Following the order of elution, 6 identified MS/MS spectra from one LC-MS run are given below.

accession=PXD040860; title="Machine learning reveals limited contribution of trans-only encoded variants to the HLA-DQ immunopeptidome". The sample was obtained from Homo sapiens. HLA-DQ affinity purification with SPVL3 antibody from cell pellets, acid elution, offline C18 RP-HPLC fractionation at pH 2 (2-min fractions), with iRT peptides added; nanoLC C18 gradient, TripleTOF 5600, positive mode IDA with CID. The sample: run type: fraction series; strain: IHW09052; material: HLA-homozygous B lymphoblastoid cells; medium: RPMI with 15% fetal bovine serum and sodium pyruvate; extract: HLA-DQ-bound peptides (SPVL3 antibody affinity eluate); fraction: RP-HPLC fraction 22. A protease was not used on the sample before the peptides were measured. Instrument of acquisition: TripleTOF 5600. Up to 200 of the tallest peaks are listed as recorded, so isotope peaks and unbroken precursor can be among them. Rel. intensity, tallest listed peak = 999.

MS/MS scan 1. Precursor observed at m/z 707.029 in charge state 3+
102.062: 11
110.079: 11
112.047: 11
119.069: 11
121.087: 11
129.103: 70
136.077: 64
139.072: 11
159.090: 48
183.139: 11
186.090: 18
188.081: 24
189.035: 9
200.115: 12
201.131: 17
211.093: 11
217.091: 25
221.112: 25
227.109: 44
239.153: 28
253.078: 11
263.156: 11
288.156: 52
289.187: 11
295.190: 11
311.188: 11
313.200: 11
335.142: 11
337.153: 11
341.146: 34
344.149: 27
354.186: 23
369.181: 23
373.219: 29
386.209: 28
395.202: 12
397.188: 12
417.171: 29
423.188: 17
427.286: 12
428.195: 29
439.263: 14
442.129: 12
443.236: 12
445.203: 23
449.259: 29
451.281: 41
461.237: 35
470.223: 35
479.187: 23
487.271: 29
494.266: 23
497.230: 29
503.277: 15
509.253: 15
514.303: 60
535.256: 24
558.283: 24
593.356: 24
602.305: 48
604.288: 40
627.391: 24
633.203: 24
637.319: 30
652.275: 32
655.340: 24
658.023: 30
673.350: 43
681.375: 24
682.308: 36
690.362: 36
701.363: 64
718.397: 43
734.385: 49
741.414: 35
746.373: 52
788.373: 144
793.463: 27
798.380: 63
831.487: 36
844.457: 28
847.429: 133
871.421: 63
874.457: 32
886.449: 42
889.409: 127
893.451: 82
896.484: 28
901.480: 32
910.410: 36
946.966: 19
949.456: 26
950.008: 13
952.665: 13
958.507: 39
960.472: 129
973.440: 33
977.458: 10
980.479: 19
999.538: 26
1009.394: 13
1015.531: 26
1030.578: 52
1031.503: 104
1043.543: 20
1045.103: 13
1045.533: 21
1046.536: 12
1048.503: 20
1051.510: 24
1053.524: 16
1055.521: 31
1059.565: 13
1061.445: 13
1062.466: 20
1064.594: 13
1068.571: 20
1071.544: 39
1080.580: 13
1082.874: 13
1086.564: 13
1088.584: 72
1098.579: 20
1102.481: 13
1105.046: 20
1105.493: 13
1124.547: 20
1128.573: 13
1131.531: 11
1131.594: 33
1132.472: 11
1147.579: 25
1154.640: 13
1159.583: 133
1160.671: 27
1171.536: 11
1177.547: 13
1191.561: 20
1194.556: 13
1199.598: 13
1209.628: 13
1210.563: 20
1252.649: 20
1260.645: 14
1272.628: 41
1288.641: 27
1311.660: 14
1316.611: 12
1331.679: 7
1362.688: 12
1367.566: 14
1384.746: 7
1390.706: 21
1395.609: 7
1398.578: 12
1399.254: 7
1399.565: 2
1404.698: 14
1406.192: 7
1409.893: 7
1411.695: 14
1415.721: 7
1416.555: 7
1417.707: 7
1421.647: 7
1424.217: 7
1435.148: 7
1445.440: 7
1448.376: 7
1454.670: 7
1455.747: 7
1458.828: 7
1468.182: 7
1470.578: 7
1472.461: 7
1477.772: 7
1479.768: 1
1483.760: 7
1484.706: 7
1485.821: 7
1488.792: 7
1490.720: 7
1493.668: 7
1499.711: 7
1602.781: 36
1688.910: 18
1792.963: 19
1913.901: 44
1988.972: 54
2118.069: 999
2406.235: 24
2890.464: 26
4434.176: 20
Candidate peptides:
  RSWTAADTAAQITQRKWE [90%]
Molecular formula: C92H143N29O29
Species: Homo sapiens
Precursor neutral mass: 2118.065 Da
Labelled peaks: immonium W (159.090), b8^2+ (445.203), b5 (602.305), b6-18 (655.340), b6 (673.350), precursor-17^3+ (701.363), b7 (788.373), y6 (847.429), b8-18 (871.421), b8 (889.409), b9 (960.472), b10 (1031.503), y8-17 (1071.544), y8 (1088.584), b12 (1272.628), b14-17 (1484.706)

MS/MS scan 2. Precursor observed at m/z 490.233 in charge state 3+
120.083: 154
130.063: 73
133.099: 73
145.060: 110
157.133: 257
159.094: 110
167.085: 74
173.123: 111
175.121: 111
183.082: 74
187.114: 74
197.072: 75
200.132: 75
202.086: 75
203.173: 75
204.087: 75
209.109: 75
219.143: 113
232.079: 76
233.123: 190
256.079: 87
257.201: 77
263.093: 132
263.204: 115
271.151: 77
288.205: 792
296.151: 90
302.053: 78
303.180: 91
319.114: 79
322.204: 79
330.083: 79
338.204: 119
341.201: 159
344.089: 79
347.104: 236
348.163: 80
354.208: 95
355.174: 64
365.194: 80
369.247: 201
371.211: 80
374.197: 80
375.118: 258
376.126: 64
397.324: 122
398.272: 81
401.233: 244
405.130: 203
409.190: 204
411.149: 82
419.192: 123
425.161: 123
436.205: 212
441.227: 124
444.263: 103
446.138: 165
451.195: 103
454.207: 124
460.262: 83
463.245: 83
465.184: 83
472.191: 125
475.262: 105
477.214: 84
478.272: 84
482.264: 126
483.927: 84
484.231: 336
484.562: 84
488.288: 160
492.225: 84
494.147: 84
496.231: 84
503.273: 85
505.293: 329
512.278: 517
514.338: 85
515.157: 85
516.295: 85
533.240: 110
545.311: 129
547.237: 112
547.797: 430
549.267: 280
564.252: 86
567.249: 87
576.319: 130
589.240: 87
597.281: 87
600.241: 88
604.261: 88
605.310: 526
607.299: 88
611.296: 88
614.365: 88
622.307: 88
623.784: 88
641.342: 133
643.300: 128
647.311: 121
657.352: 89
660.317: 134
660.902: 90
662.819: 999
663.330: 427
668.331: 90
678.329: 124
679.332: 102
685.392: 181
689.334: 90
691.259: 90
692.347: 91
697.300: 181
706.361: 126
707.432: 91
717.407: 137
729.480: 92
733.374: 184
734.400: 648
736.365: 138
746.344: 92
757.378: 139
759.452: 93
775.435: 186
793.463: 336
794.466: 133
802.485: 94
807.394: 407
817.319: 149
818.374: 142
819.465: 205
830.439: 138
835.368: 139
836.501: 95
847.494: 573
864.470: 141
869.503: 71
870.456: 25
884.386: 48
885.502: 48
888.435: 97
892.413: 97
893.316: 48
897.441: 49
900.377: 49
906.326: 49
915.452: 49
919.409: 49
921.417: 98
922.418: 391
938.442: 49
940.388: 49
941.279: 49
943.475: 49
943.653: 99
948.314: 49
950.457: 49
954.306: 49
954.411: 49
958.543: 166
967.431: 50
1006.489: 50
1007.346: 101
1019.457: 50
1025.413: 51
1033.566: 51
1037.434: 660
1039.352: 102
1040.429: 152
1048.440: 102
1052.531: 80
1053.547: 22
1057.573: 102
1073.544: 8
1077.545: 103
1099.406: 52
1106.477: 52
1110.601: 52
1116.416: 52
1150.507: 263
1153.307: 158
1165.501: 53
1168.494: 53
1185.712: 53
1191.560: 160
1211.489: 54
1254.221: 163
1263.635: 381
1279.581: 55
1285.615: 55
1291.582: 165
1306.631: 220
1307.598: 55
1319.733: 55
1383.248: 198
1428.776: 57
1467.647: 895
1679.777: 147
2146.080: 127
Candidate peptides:
  GSDDATCRLFDLR [99%]
Molecular formula: C60H97N19O22S
Precursor neutral mass: 1467.677 Da
Labelled peaks: immonium F (120.083), b2 (145.060), y1 (175.121), y2 (288.205), b4 (375.118), b9-18^2+ (451.195), precursor-18^3+ (484.231), precursor-18^3+ isotope (484.562), y8-18^2+ (503.273), y8^2+ (512.278), y9^2+ (547.797), y10^2+ (605.310), y11^2+ (662.819), b9 (919.409), y11-18 (1306.631)

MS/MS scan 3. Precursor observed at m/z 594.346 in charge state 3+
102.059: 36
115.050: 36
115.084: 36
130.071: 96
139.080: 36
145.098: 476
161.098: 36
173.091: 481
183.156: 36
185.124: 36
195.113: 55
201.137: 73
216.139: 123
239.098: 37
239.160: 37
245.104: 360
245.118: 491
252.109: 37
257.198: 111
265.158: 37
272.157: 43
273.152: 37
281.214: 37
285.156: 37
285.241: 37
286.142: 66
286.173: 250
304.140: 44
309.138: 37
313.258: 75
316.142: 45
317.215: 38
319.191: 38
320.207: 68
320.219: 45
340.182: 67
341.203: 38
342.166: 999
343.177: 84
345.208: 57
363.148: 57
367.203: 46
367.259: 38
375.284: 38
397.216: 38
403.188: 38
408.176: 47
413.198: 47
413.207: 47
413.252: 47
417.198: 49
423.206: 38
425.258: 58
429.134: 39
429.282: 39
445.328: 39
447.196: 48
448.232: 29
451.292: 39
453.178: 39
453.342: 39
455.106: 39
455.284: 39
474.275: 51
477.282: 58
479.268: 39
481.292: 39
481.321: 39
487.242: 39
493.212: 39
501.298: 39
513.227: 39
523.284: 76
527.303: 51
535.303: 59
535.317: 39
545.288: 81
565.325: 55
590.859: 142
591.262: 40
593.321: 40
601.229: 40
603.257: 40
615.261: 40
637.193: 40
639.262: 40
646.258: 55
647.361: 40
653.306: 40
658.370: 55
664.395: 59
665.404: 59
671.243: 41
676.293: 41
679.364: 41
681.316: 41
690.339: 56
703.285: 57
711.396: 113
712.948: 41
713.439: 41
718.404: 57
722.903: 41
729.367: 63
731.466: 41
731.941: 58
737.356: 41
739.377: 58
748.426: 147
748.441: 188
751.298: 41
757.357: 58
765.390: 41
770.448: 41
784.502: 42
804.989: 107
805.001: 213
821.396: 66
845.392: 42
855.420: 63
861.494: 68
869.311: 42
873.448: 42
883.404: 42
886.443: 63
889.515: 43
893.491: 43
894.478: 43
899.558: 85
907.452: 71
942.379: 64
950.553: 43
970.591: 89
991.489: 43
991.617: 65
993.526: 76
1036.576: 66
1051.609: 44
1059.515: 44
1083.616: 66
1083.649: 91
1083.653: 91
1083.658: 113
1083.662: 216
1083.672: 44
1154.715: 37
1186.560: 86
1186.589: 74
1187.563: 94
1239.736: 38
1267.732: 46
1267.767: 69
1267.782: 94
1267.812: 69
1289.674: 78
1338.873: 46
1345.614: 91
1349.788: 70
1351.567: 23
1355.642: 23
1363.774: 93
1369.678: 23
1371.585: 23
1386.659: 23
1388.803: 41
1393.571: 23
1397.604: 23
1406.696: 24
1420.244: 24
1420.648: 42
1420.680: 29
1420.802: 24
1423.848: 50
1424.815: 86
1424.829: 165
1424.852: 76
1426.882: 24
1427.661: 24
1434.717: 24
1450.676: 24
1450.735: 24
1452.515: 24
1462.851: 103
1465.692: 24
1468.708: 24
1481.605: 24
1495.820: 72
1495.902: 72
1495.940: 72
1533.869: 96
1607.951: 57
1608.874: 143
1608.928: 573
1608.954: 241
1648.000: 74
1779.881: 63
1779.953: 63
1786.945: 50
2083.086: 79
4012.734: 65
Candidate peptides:
  TALAPSTMKIKIIAPPE [90%]
Molecular formula: C81H141N19O23S
Precursor neutral mass: 1780.016 Da
Labelled peaks: a2 (145.098), b2 (173.091), y2 (245.118), internal PST (286.142), b3 (286.173), y3 (342.166), y4 (413.207), internal TMKI (474.275), b6-18 (523.284), y12^2+ (664.395), y14^2+ (748.426), y15^2+ (804.989), y9-17 (991.617), y13 (1424.815), y15 (1608.928)

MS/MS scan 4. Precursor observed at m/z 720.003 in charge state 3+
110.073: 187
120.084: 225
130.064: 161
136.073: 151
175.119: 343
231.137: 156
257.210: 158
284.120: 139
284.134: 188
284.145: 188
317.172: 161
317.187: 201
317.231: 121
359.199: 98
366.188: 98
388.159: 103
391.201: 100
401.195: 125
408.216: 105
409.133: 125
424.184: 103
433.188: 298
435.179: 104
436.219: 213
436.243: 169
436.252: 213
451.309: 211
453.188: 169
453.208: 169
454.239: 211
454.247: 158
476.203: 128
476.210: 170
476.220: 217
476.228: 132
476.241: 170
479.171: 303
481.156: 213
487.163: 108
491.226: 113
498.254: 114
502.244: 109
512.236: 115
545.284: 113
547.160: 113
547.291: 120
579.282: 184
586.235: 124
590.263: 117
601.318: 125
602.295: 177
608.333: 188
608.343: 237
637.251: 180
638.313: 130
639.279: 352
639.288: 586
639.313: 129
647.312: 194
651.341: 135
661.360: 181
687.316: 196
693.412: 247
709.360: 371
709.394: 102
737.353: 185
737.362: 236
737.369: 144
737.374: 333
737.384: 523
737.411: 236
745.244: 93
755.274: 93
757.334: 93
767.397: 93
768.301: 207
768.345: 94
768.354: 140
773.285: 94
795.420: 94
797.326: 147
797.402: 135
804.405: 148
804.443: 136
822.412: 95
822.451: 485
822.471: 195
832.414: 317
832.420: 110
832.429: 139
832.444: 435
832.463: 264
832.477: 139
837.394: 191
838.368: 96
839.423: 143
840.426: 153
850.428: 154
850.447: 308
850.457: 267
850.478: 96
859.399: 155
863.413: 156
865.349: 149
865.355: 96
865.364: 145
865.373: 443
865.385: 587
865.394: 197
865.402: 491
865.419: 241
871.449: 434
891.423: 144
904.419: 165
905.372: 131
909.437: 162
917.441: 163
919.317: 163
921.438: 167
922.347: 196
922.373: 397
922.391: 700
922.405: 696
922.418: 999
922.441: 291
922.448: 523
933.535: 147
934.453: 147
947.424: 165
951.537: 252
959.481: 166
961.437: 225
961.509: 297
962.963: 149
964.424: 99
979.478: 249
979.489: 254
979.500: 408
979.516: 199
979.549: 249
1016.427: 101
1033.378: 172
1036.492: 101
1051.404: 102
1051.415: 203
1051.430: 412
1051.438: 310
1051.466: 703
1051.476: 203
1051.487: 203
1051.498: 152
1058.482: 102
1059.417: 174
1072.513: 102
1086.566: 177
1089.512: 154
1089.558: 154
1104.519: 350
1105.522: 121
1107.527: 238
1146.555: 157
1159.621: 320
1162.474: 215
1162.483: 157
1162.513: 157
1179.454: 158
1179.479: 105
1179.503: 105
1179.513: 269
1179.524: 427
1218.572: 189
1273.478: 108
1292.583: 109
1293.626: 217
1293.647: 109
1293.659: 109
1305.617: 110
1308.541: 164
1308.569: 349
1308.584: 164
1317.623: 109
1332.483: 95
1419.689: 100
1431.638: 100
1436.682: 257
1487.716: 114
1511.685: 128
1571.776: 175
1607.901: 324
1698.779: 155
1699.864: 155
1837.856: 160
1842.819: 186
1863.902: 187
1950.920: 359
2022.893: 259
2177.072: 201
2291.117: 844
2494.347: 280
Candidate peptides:
  EPRAPWIEQEGPEYWDR [99%]
Molecular formula: C98H136N26O30
Species: Homo sapiens
Precursor neutral mass: 2156.987 Da
Labelled peaks: immonium Y (136.073), y1 (175.119), y6-18^2+ (424.184), y6^2+ (433.188), y7-17^2+ (453.188), b4 (454.239), y3 (476.220), b9-18^2+ (545.284), y9^2+ (590.263), internal PRAPW (608.333), b11-18^2+ (638.313), y4 (639.288), b11^2+ (647.312), b12-17^2+ (687.316), b6 (737.374), y5 (768.345), b7-18 (832.444), b7 (850.457), y6 (865.385), y7-17 (905.372), y7 (922.405), b8 (979.500), y8 (1051.438), b9-18 (1089.558), y9-17 (1162.474), y9 (1179.513), b10-18 (1218.572), b11 (1293.626), y10 (1308.541)

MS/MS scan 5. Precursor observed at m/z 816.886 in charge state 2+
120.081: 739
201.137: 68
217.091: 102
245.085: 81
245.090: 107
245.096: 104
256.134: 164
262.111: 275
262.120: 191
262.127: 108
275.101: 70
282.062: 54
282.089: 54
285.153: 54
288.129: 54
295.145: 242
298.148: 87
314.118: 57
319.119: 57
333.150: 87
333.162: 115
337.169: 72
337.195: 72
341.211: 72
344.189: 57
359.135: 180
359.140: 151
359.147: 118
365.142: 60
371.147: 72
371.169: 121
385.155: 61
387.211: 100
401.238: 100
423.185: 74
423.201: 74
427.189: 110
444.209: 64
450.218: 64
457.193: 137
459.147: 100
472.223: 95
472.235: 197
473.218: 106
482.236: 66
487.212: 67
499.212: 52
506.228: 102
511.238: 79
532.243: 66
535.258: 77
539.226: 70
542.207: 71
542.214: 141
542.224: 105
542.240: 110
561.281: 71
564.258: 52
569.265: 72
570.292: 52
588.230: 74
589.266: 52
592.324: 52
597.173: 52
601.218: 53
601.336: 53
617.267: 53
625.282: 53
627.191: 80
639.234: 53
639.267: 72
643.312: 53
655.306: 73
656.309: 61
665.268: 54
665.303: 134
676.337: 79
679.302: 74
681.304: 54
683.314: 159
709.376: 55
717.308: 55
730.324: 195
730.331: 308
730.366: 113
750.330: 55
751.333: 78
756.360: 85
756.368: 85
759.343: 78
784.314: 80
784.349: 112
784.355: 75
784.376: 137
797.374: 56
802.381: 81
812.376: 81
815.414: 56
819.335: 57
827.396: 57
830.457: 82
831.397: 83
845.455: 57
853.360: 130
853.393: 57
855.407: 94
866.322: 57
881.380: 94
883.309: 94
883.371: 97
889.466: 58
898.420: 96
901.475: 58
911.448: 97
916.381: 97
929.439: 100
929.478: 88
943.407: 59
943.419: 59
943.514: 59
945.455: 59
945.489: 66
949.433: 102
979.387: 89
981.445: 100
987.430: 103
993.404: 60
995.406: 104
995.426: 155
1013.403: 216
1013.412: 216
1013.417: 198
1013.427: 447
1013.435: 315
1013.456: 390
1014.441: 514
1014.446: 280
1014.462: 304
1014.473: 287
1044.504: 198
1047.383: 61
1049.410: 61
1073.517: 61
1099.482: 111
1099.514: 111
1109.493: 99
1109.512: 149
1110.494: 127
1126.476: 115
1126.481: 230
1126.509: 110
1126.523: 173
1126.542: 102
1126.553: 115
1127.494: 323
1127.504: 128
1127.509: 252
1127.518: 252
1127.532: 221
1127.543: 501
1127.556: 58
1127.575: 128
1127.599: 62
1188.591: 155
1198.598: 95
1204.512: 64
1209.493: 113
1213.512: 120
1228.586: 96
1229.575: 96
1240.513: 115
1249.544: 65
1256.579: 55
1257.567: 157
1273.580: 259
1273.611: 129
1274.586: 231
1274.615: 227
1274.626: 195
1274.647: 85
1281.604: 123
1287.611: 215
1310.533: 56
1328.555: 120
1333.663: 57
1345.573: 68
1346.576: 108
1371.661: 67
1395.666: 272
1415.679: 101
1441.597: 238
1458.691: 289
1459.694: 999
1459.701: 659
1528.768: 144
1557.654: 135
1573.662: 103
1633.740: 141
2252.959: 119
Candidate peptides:
  IPM[Oxidation]NPNTNDLFNAVG [99%]
Molecular formula: C70H109N19O24S
Species: Homo sapiens
Precursor neutral mass: 1631.757 Da
Labelled peaks: immonium F (120.081), b4 (472.223), b5 (569.265), b6-18 (665.303), b6 (683.314), a7 (756.368), b7 (784.376), y8-18 (831.397), b8-17 (881.380), b8 (898.420), b9-64 (949.433), b9-18 (995.426), b9 (1013.435), b9 isotope (1014.446), b10-17 (1109.493), b10-17 isotope (1110.494), b10 (1126.523), b11-17 (1256.579), y12-18 (1257.567), b11 (1273.580), b11 isotope (1274.586), b13 (1458.691)

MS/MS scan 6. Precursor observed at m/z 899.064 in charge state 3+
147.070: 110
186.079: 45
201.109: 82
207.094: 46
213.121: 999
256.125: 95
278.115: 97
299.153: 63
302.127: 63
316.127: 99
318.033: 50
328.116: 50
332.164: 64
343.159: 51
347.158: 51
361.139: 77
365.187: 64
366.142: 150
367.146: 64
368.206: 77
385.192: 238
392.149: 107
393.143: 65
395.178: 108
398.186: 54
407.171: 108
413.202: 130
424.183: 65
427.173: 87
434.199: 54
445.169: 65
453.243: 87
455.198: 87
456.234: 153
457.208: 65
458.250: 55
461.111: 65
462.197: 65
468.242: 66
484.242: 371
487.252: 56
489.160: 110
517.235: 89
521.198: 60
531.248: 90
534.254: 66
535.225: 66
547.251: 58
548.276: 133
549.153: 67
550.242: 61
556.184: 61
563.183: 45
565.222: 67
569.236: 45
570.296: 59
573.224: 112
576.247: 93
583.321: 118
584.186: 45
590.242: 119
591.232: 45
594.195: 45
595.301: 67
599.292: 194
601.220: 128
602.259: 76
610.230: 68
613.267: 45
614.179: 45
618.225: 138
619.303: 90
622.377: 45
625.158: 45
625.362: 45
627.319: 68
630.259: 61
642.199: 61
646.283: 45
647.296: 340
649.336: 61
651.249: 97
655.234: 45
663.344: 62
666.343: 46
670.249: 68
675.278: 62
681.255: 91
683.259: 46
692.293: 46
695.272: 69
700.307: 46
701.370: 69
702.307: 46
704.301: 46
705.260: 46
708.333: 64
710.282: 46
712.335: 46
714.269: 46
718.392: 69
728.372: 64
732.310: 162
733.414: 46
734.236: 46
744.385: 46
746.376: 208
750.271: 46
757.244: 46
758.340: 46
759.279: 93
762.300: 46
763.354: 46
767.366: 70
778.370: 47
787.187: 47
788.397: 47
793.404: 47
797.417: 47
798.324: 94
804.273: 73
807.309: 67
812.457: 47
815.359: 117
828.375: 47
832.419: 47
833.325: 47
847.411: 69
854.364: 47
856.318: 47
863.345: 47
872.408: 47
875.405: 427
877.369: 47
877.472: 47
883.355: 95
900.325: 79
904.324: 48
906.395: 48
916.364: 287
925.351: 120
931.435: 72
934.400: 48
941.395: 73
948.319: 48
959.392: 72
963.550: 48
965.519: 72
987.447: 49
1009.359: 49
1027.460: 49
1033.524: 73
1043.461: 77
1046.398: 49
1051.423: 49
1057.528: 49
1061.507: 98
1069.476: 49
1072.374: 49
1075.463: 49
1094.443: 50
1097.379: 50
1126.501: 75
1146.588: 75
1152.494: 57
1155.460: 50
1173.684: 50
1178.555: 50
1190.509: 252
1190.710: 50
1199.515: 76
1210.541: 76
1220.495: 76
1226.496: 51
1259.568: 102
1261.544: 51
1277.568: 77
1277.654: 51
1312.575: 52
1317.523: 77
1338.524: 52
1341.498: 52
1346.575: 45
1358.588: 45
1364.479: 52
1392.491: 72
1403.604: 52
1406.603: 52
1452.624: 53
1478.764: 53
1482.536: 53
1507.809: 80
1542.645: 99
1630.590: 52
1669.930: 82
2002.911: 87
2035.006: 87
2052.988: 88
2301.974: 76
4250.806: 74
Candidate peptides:
  YPSDIAVEWESSGQPENNYNTTPP [90%]
Molecular formula: C118H167N29O44
Species: Homo sapiens
Precursor neutral mass: 2694.170 Da
Labelled peaks: y2 (213.121), internal PSDI (413.202), b4-18 (445.169), internal ENNY (521.198), a6 (619.303), b6 (647.296), b7-18 (728.372), b7 (746.376), a8 (847.411), b8 (875.405), b9-18 (1043.461), b9 (1061.507), b10 (1190.509), b11-18 (1259.568), b11 (1277.568), b12-18 (1346.575), b13-18 (1403.604)